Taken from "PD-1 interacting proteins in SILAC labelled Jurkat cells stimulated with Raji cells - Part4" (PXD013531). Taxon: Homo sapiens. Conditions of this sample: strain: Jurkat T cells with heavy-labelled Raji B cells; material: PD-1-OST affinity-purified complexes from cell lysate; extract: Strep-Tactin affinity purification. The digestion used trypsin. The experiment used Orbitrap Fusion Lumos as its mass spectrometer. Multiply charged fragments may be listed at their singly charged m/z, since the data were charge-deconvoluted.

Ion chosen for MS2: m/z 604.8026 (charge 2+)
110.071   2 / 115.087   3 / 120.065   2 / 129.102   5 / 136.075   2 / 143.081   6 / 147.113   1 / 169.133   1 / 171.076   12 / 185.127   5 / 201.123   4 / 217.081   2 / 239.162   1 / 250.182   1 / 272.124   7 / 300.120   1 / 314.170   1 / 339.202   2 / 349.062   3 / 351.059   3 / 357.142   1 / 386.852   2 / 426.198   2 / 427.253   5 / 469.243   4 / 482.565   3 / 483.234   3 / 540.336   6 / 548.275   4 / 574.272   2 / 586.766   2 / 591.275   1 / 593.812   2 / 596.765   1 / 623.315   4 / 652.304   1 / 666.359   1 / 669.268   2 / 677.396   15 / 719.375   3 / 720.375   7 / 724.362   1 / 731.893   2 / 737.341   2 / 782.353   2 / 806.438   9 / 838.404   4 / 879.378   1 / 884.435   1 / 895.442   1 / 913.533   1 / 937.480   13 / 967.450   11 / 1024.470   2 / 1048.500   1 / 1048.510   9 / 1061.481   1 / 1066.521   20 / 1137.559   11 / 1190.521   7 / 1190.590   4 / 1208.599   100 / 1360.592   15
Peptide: AAEMEHLLER[+10.0083]
P(correct): 99%
PTMs: a heavy SILAC label on R10; Calculated mass: 1207.5895 Da; Explained intensity: 64%; Bonds covered: 9 of 9; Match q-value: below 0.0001; Protein: E3 ubiquitin-protein ligase synoviolin (SYVN1, Q86TM6); Protein positions: 71-80; Species: Homo sapiens
Peak annotations:
110.071   2 <immonium H> / 115.087   3 <a2> / 120.065   2 <unknown> / 129.102   5 <unknown> / 136.075   2 <unknown> / 143.081   6 <b2> / 147.113   1 <unknown> / 169.133   1 <unknown> / 171.076   12 <unknown> / 185.127   5 <y1> / 201.123   4 <unknown> / 217.081   2 <unknown> / 239.162   1 <unknown> / 250.182   1 <unknown> / 272.124   7 <b3> / 300.120   1 <unknown> / 314.170   1 <y2> / 339.202   2 <y5++> / 349.062   3 <unknown> / 351.059   3 <unknown> / 357.142   1 <unknown> / 386.852   2 <unknown> / 426.198   2 <unknown> / 427.253   5 <y3> / 469.243   4 <y7++> / 482.565   3 <unknown> / 483.234   3 <unknown> / 540.336   6 <y4> / 548.275   4 <unknown> / 574.272   2 <unknown> / 586.766   2 <unknown> / 591.275   1 <unknown> / 593.812   2 <unknown> / 596.765   1 <unknown> / 623.315   4 <unknown> / 652.304   1 <unknown> / 666.359   1 <unknown> / 669.268   2 <b6> / 677.396   15 <y5> / 719.375   3 <unknown> / 720.375   7 <unknown> / 724.362   1 <unknown> / 731.893   2 <unknown> / 737.341   2 <unknown> / 782.353   2 <b7> / 806.438   9 <y6> / 838.404   4 <unknown> / 879.378   1 <unknown> / 884.435   1 <unknown> / 895.442   1 <unknown> / 913.533   1 <unknown> / 937.480   13 <y7> / 967.450   11 <unknown> / 1024.470   2 <b9> / 1048.500   1 <unknown> / 1048.510   9 <y8-H2O> / 1061.481   1 <unknown> / 1066.521   20 <y8> / 1137.559   11 <y9> / 1190.521   7 <unknown> / 1190.590   4 <unknown> / 1208.599   100 <prec> / 1360.592   15 <unknown>